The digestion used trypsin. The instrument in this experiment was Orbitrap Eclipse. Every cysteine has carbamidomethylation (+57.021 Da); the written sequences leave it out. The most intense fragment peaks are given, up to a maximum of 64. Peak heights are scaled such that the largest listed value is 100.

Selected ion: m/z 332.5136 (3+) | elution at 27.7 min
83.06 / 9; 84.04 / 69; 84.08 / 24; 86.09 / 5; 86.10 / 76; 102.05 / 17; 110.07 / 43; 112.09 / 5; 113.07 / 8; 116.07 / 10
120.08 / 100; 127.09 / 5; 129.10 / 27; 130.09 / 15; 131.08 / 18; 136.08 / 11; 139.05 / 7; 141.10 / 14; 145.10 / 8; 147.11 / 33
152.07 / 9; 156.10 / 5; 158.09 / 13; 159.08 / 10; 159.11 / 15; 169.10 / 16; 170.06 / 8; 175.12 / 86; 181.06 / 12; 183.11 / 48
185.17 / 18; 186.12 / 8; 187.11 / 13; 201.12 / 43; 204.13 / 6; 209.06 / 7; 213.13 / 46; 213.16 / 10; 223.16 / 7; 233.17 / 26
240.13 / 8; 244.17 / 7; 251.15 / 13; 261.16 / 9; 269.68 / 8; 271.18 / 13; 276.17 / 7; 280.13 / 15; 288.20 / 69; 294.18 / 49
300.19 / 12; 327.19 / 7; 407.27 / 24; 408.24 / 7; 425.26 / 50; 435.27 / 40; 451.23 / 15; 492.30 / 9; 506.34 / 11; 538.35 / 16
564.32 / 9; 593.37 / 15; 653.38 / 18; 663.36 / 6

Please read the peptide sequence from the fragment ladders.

Given a precursor m/z of 332.5136 and a charge of 3+, the neutral mass equals 994.519 Da.

y ions: C-terminus first, starting mass water plus a proton (19.018):
y1 175.12: +156.10 = R
y2 288.20: +113.08 = L/I
y3 425.26: +137.06 = H
y4 538.35: +113.09 = L/I
y5 653.38: +115.03 = D
Final y -> MH+: 342.15 = residues left unassigned

These singly charged ions give only part of the sequence: <gap 342.15>DLHLR. L stands for leucine or isoleucine, which have the same mass.

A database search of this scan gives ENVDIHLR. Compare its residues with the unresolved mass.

ENV weighs 342.154, for the gap of 342.15.
The whole peptide comes to 994.520 Da, against 994.519 measured.

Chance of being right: 99%
Peak identities:
175.12 → y1
288.20 → y2
425.26 → y3
213.13 → y3++
538.35 → y4
269.68 → y4++
653.38 → y5
327.19 → y5++
158.09 → y1-NH3
271.18 → y2-NH3
408.24 → y3-NH3
261.16 → y4-NH3++
102.05 → a1
84.04 → imm. E-H2O
86.10 → imm. L/I
110.07 → imm. H
112.09 → imm. R-NH3